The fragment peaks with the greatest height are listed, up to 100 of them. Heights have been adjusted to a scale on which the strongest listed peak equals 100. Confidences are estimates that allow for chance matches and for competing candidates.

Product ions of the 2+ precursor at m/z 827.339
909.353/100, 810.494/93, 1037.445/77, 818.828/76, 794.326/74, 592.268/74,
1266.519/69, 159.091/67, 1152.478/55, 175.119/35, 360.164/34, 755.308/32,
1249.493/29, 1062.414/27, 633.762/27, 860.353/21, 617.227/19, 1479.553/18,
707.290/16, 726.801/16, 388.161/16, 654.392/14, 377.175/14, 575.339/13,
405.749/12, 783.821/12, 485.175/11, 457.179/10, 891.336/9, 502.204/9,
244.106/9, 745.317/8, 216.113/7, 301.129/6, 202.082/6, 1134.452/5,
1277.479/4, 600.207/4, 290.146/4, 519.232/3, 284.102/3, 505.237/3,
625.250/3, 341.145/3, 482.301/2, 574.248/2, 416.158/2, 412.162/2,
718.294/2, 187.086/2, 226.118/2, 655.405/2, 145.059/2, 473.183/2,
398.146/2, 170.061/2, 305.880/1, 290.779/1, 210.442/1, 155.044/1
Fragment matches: 175.12 [y1], 290.15 [y2], 377.18 [y3], 505.24 [y4], 592.27 [y5], 707.29 [y6], 794.33 [y7], 909.35 [y8], 1037.45 [y9], 519.23 [y9²⁺], 1152.48 [y10], 1266.52 [y11], 633.76 [y11²⁺], 726.80 [y12²⁺], 755.31 [y13²⁺], 783.82 [y14²⁺], 145.06 [b2], 202.08 [b3], 388.16 [b4], 502.20 [b5], 617.23 [b6], 745.32 [b7], 860.35 [b8], 1062.41 [b10], 1479.55 [b14], 891.34 [y8-H2O], 1134.45 [y10-H2O], 1249.49 [y11-NH3], 625.25 [y11-NH3²⁺], 718.29 [y12-NH3²⁺], 485.18 [b5-NH3], 600.21 [b6-NH3], 360.16 [a4], 818.83 [prec-NH3²⁺], 216.11 [int GW-CO], 244.11 [int GW], 301.13 [int WN], 416.16 [int WND], 159.09 [W immonium]
What it could be:
#1 SGGWNDKDSDSQSDR (very strong, 99%)
Modifications: none; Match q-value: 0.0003

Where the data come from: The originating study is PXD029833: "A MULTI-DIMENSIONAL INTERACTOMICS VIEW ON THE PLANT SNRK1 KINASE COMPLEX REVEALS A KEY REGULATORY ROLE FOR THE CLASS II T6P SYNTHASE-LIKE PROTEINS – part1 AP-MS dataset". The sample analysed here came from Arabidopsis thaliana. Digest: trypsin.